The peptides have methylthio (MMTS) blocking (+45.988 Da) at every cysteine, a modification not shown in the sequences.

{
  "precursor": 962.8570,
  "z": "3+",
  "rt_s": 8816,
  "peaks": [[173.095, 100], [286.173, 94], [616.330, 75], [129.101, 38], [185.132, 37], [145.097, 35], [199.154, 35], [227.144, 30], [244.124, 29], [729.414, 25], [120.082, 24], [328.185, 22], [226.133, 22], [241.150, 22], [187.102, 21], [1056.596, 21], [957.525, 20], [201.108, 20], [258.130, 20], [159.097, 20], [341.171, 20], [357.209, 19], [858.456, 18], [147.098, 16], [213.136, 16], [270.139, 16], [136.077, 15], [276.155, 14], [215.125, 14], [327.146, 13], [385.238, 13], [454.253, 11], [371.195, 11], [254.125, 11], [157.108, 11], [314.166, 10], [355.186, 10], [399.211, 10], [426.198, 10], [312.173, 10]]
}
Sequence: TALVDAASVSSLLTTTEAVVVELPKDEK
Confidence: fairly high
Modifications: none
Theoretical neutral mass: 2885.5485 Da
Precursor error: +0.2 ppm
Matched intensity: 47%
Bond coverage: 8 of 27
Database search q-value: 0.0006
Neutral mass: 2885.549 Da
Order not shown by the fragments: T1-A2, V4-V19, P24-D26, E27-K28
Ions assigned: {"y1-H2O": 129.101, "a2": 145.097, "b2": 173.095, "y2": 276.155, "b3": 286.173, "int. LVD": 328.185, "y5": 616.330, "y6": 729.414, "y7": 858.456, "y8": 957.525, "y9": 1056.596}

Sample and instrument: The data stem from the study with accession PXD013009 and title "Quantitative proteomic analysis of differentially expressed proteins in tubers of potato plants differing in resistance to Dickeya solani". The biological source of the sample is Solanum tuberosum. Conditions of this sample: material: tuber tissue. Digest: trypsin. Spectra were acquired on Q Exactive.